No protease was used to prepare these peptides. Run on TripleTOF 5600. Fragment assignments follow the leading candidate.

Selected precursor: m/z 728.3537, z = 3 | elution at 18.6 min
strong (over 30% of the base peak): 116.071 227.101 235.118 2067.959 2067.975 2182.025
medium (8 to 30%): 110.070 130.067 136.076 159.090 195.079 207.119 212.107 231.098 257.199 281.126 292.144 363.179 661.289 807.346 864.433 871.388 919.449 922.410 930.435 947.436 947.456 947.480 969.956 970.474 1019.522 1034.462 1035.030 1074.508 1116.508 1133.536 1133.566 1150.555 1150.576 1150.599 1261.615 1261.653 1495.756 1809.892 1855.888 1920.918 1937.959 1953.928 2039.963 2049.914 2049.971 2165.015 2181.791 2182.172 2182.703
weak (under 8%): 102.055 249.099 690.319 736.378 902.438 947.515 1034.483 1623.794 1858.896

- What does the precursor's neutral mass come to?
  Multiplying (m/z − 1.00728) by 3 gives a neutral mass of 2182.039 Da.

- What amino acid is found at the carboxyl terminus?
  The residue is proline (P).

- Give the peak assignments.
  y1 +P (116.07), y8 (922.41), y17^2+ (1035.03), b2 +NP (212.11), b8 (947.46), b9 +W (1133.54), b10 +K (1261.62), b12 +PH (1495.76), b14 +GA (1623.79), b15 +W (1809.89), b16^2+ +E (969.96), b17 +E (2067.98), b17^2+ (1034.48), y2-H2O (227.10), y7-H2O (807.35), y16-H2O (1953.93), b2-NH3 (195.08), b3-H2O (281.13), b8-NH3 (930.44), b9-NH3 (1116.51), b16-H2O (1920.92), b17-H2O (2049.97), a17 (2039.96), internal PH (235.12), internal PHG (292.14), internal PHGA (363.18), E immonium (102.06), H immonium (110.07), Y immonium (136.08), W immonium (159.09), b16^2+ 13C (970.47)

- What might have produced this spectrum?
  - NPSVTRYEWKPHGAWEEP: 99%

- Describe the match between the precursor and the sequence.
  Theory gives m/z 728.3483; the error is then +7.4 ppm.